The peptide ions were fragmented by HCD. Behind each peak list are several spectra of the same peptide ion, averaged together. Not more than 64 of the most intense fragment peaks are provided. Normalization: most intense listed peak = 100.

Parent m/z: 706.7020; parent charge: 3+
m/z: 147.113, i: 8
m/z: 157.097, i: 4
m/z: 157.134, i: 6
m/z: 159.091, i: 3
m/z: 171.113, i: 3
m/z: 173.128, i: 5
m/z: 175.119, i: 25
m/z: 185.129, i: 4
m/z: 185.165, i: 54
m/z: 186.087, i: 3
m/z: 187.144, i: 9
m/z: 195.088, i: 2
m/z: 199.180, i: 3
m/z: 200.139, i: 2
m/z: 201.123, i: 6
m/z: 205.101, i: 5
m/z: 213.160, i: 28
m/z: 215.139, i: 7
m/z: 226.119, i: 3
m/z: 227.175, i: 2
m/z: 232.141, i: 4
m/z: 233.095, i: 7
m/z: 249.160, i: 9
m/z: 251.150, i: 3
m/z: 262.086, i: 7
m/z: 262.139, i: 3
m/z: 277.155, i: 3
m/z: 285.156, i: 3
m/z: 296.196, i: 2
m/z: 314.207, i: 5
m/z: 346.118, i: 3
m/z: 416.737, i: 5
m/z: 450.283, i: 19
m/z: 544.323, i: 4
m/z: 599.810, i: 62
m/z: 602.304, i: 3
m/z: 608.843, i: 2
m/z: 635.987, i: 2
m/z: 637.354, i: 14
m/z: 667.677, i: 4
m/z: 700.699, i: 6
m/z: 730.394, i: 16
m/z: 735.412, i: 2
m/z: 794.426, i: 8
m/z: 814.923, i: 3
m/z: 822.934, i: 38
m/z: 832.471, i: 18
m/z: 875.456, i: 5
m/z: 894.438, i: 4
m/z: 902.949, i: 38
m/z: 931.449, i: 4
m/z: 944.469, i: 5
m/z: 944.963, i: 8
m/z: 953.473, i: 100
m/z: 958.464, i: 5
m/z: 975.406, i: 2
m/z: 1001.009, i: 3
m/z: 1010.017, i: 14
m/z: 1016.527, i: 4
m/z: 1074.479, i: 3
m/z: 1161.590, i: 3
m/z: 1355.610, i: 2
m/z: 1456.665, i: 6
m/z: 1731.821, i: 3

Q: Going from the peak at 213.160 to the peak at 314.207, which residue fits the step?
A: Spacing 101.047 -> threonine (T), residue mass 101.048.

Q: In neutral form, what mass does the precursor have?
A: 2117.084 Da [(m/z − 1.00728) × 3].

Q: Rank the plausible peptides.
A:
#1 VLTC[Carbamidomethyl]GQWGERVPGLDFKR (99%)

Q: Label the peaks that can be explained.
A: y1 (175.119), y3 (450.283), y6 (735.412), y7 (832.471), y7++ (416.737), y9++ (544.323), y10++ (608.843), y11++ (637.354), y12++ (730.394), y13++ (794.426), y14++ (822.934), y15++ (902.949), y15+++ (602.304), y16++ (953.473), y16+++ (635.987), y17++ (1010.017), b2 (213.160), b3 (314.207), y15-NH3++ (894.438), y16-H2O++ (944.469), y16-NH3++ (944.963), y17-H2O++ (1001.009), b3-H2O (296.196), a2 (185.165), precursor-H2O+++ (700.699), internal GL (171.113), internal GQ (186.087), internal LT-CO (187.144), internal LT (215.139), internal TC[Carbamidomethyl] (262.086), internal C[Carbamidomethyl]GQ (346.118), imm(W) (159.091)